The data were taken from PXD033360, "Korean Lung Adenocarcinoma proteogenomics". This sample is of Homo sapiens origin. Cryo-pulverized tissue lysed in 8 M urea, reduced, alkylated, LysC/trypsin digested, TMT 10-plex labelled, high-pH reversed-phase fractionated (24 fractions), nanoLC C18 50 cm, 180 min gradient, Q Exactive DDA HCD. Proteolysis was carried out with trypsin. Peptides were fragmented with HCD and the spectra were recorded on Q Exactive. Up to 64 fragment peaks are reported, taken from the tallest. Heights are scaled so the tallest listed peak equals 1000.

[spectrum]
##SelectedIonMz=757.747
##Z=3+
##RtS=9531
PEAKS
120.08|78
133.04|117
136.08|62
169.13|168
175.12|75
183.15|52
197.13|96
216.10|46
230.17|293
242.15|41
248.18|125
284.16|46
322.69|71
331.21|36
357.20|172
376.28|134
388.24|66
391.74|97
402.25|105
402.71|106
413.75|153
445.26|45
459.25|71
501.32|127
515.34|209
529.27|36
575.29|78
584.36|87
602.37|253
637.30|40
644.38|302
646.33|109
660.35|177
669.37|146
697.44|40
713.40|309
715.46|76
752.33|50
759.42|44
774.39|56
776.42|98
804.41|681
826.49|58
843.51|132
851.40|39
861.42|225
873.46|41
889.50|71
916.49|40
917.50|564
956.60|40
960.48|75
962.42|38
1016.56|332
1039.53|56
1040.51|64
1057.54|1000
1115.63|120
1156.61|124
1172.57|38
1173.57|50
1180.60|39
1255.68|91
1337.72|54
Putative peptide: [TMT6plex]-TAIEC[Carbamidomethyl]LVVVPVSQASANQR
Reliability: very strong, 99%
Modifications: a TMT 6/10/11-plex tag on the N-terminus and carbamidomethylation on C5; Chemical formula: C94[13C]4H168N27[15N]O31S; Calculated monoisotopic mass: 2270.2256 Da; From protein: Probable ATP-dependent RNA helicase DHX35 (DHX35, Q9H5Z1); Residues: 372-390; Residues whose order the peaks leave open: T1-A2, S15-Q18
Peak labels:
m/z 1057.54: y10
m/z 804.41: b5
m/z 917.50: b6
m/z 1016.56: b7
m/z 644.38: b4
m/z 230.17: cleaved tag
m/z 861.42: y8
m/z 515.34: b3
m/z 169.13: internal VP-CO
m/z 669.37: y13-NH3 2+
m/z 1156.61: y11
m/z 1115.63: b8
m/z 133.04: immonium C(cam)
m/z 646.33: y6
m/z 402.25: b2
m/z 776.42: a5
m/z 197.13: internal VP
m/z 1255.68: y12
m/z 575.29: y5
m/z 960.48: y9
m/z 175.12: y1
m/z 889.50: a6
m/z 1040.51: y10-NH3
m/z 1039.53: y10-H2O
m/z 774.39: y7
m/z 1337.72: y13-NH3
m/z 284.16: internal PVS
m/z 216.10: internal SQ
m/z 529.27: y10 2+